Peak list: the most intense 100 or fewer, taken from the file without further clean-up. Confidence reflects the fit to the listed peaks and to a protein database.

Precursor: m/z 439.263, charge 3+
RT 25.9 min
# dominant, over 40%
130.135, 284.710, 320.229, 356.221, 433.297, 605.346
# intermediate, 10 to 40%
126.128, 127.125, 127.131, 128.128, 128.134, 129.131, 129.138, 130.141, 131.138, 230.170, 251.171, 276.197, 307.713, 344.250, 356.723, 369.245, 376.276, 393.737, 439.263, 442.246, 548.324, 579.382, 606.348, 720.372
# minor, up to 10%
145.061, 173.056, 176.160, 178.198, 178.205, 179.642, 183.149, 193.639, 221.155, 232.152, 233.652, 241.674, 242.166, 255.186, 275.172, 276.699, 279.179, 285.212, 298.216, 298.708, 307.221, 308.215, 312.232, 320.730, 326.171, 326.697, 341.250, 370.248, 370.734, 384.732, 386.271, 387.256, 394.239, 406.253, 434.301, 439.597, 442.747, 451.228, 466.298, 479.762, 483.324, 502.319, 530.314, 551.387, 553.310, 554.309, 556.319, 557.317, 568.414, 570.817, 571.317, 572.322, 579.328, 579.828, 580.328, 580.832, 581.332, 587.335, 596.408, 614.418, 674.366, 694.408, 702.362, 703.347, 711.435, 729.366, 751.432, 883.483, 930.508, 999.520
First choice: [+229.1629]-SAAAAGPQGK[+229.1629]
Confidence: 0.40
Also possible: other - 0.60
Observed mass: 1314.767 Da
Labelled peaks:
- reporter ion, 126.128
- reporter ion, 127.125
- reporter ion, 127.131
- reporter ion, 128.128
- reporter ion, 128.134
- reporter ion, 129.131
- reporter ion, 129.138
- reporter ion, 130.135
- reporter ion, 130.141
- reporter ion, 131.138
- cleaved tag, 230.170
- y1, 376.276
- y6^2, 393.737
- y6^2+i, 394.239
- y2, 433.297
- y2+i, 434.301
- precursor^3, 439.263
- precursor^3+i, 439.597
- a4, 502.319
- b4, 530.314
- b8, 883.483

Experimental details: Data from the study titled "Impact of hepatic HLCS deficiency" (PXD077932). The sample originates from Mus musculus. Sample conditions: run type: fraction series; material: liver; genotype: Hlcs floxed; time: 24 h fasted; tmt mix: eGFP-injected control and iCre-injected Hlcs liver knockout; fraction: 14. Proteins were cut into peptides with trypsin. How were the spectra acquired? On Orbitrap Fusion Lumos, using HCD.